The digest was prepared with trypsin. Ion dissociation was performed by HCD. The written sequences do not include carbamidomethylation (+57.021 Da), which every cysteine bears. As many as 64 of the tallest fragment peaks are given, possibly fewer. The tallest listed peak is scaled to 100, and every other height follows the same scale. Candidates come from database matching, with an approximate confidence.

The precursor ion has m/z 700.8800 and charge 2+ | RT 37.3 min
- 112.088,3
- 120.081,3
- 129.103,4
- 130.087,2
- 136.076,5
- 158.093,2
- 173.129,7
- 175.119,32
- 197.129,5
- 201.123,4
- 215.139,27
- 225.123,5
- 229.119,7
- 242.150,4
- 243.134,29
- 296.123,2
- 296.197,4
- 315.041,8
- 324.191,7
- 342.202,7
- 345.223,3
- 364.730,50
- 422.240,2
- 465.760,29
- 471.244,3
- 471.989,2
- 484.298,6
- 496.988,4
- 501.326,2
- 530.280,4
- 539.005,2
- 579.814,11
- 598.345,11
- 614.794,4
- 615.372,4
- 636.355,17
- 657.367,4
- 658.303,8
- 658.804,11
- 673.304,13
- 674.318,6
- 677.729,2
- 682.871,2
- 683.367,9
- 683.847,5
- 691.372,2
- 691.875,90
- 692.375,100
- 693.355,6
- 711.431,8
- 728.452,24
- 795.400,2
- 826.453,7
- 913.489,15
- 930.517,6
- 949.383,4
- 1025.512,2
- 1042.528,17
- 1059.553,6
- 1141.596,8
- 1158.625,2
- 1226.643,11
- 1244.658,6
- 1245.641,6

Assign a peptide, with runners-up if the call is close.
Q[Deamidated]LVESDINGLRR
Certainty: secure

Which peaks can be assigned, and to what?
692.375,p-H2O^2+ isotope
691.875,p-H2O^2+
364.730,y6^2+
175.119,y1
243.134,b2
465.760,y8^2+
215.139,a2
728.452,y6
636.355,y11^2+
1042.528,y9-NH3
913.489,y8-NH3
673.304,b6
579.814,y10^2+
1226.643,b11
598.345,y5-NH3
1141.596,y10-NH3
711.431,y6-NH3
324.191,b3-H2O
342.202,b3
826.453,y7-NH3
229.119,internal-VE
1059.553,y9
484.298,y4-NH3
930.517,y8
225.123,b2-H2O
530.280,y9^2+
201.123,internal-VE-CO
615.372,y5
471.244,b4
112.088,immonium R-NH3
422.240,y7^2+
158.093,y1-NH3
1158.625,y10
501.326,y4

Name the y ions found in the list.
y1, y4, y5, y6, y7, y8, y9, y10 and y11.

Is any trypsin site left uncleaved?
The number of missed sites is 1: after R11.